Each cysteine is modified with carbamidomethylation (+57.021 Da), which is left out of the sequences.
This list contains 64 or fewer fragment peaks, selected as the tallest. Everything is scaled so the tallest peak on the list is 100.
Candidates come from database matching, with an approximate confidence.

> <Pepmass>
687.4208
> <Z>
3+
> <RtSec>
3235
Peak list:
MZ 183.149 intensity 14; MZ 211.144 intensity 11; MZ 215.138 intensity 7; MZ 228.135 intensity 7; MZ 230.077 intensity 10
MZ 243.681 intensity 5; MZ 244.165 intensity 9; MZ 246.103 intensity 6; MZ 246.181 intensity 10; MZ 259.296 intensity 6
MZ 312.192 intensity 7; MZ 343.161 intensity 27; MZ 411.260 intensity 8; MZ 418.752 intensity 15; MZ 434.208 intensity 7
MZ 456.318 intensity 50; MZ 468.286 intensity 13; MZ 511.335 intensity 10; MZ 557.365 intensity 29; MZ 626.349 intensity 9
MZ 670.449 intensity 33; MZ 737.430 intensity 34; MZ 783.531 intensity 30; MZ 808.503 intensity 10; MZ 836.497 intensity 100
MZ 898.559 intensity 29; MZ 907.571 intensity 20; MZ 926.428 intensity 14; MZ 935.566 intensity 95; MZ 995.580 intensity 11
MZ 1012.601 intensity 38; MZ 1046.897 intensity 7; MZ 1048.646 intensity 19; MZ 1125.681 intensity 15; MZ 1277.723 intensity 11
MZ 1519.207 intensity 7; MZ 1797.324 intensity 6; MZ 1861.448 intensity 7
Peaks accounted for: 246.181 is y(2) | 456.318 is y(4) | 557.365 is y(5) | 670.449 is y(6) | 783.531 is y(7) | 898.559 is y(8) | 1012.601 is y(9) | 1125.681 is y(10) | 511.335 is b(5) | 737.430 is b(7) | 836.497 is b(8) | 418.752 is b(8)^2+ | 935.566 is b(9) | 468.286 is b(9)^2+ | 1048.646 is b(10) | 1277.723 is b(12) | 995.580 is y(9)-17 | 808.503 is a(8) | 907.571 is a(9) | 183.149 is internal-PL-28 | 211.144 is internal-PL | 215.138 is internal-IT | 228.135 is internal-LN | 230.077 is internal-ND | 312.192 is internal-ITP | 343.161 is internal-LND | 411.260 is internal-TPLV
Rank 1: GLLRAPEVVLNDLITPLVK
Match probability: 99%
Next best: none in contention
PTMs: none; Precursor mass error: +0.0 ppm; Intensity explained: 89%; Bond coverage: 11 of 18; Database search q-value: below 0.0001; Neutral mass: 2059.241 Da

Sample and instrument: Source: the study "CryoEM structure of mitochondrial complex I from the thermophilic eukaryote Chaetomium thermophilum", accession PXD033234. The material is from Thermochaetoides thermophila. Sample details: material: purified mitochondrial complex I. Peptides were generated by digestion with trypsin. Spectra from Orbitrap Fusion Lumos, fragmentation method HCD.